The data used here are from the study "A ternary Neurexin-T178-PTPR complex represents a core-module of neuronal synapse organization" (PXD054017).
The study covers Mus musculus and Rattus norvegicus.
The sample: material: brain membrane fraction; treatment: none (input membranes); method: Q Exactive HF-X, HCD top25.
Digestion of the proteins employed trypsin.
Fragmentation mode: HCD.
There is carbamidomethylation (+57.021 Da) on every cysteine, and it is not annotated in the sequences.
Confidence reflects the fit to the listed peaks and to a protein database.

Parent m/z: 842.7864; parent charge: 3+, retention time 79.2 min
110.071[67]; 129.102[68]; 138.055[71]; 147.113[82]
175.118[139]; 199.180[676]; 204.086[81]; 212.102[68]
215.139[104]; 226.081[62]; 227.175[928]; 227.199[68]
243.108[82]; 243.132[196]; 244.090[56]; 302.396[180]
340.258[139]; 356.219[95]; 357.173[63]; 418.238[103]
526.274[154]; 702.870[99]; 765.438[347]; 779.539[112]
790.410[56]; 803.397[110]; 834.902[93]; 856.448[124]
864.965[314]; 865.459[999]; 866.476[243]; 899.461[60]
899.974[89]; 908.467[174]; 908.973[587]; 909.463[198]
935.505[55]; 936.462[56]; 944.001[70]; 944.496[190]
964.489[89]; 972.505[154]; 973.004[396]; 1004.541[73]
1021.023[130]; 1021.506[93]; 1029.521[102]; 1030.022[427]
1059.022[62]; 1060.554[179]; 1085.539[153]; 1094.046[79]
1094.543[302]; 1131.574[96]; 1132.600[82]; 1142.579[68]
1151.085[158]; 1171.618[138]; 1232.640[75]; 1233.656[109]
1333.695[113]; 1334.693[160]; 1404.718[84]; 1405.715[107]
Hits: {"LLLENGASPNLATTAGHTPLHTAAR": "very high"}
Modifications: none
Elemental formula: C109H180N34O35
Theoretical neutral mass: 2525.3350 Da
Mass error: +0.9 ppm
Matched intensity: 54%
Bond coverage: 16 of 24
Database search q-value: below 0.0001
Protein match: Ankyrin-1 (Ank1, Q02357)
Protein positions: 484-508
Protein's organism: Mus musculus
Observed mass: 2525.337 Da
Residues whose order the peaks leave open: P9-L11, G16-H17, P19-H21, T22-A24
Peak annotations: {"y1": 175.118, "y4": 418.238, "y7": 765.438, "y8": 866.476, "y10": 1060.554, "y11": 1131.574, "y12": 1232.640, "y13": 1333.695, "y14": 1404.718, "y14^2+": 702.870, "y17^2+": 864.965, "y18^2+": 908.467, "y19^2+": 944.001, "y20^2+": 972.505, "y21^2+": 1029.521, "y22^2+": 1094.046, "b2": 227.175, "b3": 340.258, "y17-NH3^2+": 856.448, "y18-H2O^2+": 899.461, "y18-NH3^2+": 899.974, "y21-NH3^2+": 1021.023, "y22-NH3^2+": 1085.539, "b23-NH3^2+": 1132.600, "a2": 199.180, "PN internal": 212.102, "LE-CO internal": 215.139, "EN-H2O internal": 226.081, "NGA internal": 243.108, "LE internal": 243.132, "EN internal": 244.090, "LLE internal": 356.219, "LEN internal": 357.173, "Imm-H": 110.071, "y12 isotope": 1233.656, "y13 isotope": 1334.693, "y14 isotope": 1405.715}